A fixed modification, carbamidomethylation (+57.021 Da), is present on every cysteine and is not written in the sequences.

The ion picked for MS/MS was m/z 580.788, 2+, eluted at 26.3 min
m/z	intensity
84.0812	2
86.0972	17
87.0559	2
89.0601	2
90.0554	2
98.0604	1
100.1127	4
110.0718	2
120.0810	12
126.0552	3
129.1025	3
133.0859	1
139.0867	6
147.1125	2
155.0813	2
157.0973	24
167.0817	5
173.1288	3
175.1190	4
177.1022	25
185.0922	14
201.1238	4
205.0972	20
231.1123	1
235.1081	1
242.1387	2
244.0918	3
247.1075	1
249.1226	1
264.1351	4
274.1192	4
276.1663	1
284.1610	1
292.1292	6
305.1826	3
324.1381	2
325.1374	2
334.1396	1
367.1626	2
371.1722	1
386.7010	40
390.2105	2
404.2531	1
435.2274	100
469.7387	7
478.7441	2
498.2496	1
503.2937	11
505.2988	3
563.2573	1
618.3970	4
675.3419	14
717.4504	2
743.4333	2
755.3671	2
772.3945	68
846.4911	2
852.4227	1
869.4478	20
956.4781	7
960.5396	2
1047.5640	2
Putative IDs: {"GFSPPGDLNTR": "99%"}
Calculated mass: 1159.5622 Da
Matched intensity: 85%
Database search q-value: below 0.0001
Protein: TonB-dependent receptor (MXAN_0518, Q1DEY6)
Position in protein: 402-412
Precursor neutral mass: 1159.561 Da
Order not fixed by the main ion series: G1-F2, G6-D7
Ions assigned: 86.10 = imm(L/I), 87.06 = imm(N), 120.08 = imm(F), 155.08 = int. PG, 157.10 = int. SP-CO, 167.08 = int. SP-H2O, 175.12 = y1, 177.10 = a2, 185.09 = int. SP, 205.10 = b2, 235.11 = int. FS, 264.14 = a3, 274.12 = b3-H2O, 276.17 = y2, 292.13 = b3, 367.16 = int. PPGD, 371.17 = b4-H2O, 386.70 = y7 2+, 390.21 = y3, 435.23 = y8 2+, 469.74 = y9-H2O 2+, 478.74 = y9 2+, 503.29 = y4, 675.34 = y6, 755.37 = y7-NH3, 772.39 = y7, 852.42 = y8-NH3, 869.45 = y8, 956.48 = y9

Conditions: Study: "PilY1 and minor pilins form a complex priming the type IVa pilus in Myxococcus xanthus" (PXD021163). The sample was sourced from Myxococcus xanthus DK 1622. Sample details: strain: DK1622 derivative. enzyme=trypsin. Acquired on Q Exactive.